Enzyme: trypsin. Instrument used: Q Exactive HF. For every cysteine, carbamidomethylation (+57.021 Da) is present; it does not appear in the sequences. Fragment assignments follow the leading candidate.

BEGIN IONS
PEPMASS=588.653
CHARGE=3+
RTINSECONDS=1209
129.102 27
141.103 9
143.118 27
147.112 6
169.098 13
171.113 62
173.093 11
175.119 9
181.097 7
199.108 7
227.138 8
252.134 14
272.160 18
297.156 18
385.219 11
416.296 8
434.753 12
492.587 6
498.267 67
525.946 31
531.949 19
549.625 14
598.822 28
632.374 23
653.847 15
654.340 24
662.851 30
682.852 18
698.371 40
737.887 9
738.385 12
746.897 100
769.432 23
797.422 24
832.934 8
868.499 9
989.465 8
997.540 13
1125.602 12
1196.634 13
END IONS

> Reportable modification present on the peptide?
No modifications to list.

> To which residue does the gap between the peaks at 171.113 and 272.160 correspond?
The observed gap, 101.047, agrees with the residue mass of threonine (T), 101.048.

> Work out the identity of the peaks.
y1 +K: 147.112
y3 +LR: 416.296
y5 +SE: 632.374
y6 +H: 769.432
y6++: 385.219
y7 +V: 868.499
y7++: 434.753
y8 +E: 997.540
y9 +Q: 1125.602
y10 +A: 1196.634
y10++: 598.822
y11++ +Q: 662.851
y12++ +A: 698.371
y13++ +P: 746.897
y13+++: 498.267
y14++ +T: 797.422
y14+++: 531.949
y15++ +A: 832.934
b2 +VA: 171.113
b3 +T: 272.160
y1-H2O: 129.102
y11-H2O++: 653.847
y11-NH3++: 654.340
y13-H2O++: 737.887
y13-NH3++: 738.385
a2: 143.118
PA-CO internal: 141.103
PA internal: 169.098
AT internal: 173.093
TP-H2O internal: 181.097
TP internal: 199.108
PAQ internal: 297.156

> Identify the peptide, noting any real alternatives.
1. VATPAQAQEVHSELRK (99%)